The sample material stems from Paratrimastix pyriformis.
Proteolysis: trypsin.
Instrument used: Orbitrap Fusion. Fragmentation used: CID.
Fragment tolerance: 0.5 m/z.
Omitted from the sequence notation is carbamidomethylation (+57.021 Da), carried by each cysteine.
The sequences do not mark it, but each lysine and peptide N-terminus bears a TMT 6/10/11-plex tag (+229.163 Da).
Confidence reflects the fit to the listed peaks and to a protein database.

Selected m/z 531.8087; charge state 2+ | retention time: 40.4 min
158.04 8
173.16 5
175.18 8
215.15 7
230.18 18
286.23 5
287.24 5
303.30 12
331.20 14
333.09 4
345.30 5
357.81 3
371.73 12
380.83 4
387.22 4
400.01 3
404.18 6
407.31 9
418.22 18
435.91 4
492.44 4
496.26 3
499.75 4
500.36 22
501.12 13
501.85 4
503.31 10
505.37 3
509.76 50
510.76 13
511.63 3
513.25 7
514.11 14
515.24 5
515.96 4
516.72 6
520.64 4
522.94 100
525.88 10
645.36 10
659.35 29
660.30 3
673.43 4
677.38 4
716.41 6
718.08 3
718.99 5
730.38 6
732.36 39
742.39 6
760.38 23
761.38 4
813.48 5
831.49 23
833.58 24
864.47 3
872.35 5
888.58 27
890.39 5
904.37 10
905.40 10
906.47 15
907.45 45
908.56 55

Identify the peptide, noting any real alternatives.
TSIQTAGR
Estimated confidence: 0.99

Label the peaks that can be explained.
[(175.18, "y1"), (404.18, "y4"), (645.36, "y6"), (732.36, "y7"), (331.20, "b1"), (418.22, "b2"), (659.35, "b4"), (760.38, "b5"), (831.49, "b6"), (888.58, "b7"), (158.04, "y1-NH3"), (215.15, "y2-NH3"), (286.23, "y3-NH3"), (387.22, "y4-NH3"), (513.25, "b3-H2O"), (742.39, "b5-H2O"), (813.48, "b6-H2O"), (503.31, "a3"), (303.30, "a1 or y3"), (522.94, "parent-H2O(2+)"), (660.30, "b4 isotope"), (761.38, "b5 isotope")]

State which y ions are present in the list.
y1, y4, y6 and y7.

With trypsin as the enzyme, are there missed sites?
None present.

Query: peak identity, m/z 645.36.
The peak at m/z 645.36 belongs to y6, i.e. the last 6 residues (IQTAGR), charge 1+.